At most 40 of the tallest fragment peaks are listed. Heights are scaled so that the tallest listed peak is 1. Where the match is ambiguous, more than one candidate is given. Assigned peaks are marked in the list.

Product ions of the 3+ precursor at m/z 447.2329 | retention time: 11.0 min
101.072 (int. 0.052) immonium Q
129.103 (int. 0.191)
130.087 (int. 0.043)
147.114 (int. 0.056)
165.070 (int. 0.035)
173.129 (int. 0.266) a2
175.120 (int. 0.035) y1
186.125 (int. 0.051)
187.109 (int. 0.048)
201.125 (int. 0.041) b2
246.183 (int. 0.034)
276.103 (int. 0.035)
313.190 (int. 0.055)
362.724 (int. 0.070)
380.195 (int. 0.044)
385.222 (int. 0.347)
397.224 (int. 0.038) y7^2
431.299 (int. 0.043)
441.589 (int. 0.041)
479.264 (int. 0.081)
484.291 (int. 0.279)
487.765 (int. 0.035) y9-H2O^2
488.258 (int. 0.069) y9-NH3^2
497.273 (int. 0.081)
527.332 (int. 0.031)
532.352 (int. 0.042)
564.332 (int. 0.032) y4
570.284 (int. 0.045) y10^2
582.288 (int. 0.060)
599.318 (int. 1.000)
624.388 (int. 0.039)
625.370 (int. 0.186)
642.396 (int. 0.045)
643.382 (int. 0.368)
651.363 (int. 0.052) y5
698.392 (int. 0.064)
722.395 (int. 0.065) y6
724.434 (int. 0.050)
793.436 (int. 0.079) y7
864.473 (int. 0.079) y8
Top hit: SIM[+15.9949]QAAASNFKR
Posterior probability: 99%
PTMs: oxidation on M3
Chemical formula: C56H94N18O18S
Matched intensity: 21%
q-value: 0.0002
From protein: Aldehyde dehydrogenase family (DEACI_1276, A0A8S0VWA3)
Location: 234-245
Neutral mass: 1338.677 Da

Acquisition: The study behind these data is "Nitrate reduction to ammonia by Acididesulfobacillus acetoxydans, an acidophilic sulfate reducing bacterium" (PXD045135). Source species: Acididesulfobacillus acetoxydans. Sample conditions: strain: DSM 29876; material: cells; medium: anoxic basal medium with glycerol and yeast extract; time: mid-exponential phase; treatment: sulfate as electron acceptor (20 mM sulfate). Protein digestion was performed with trypsin. The fragmentation method was HCD, and the measurements were made on Orbitrap Exploris 480.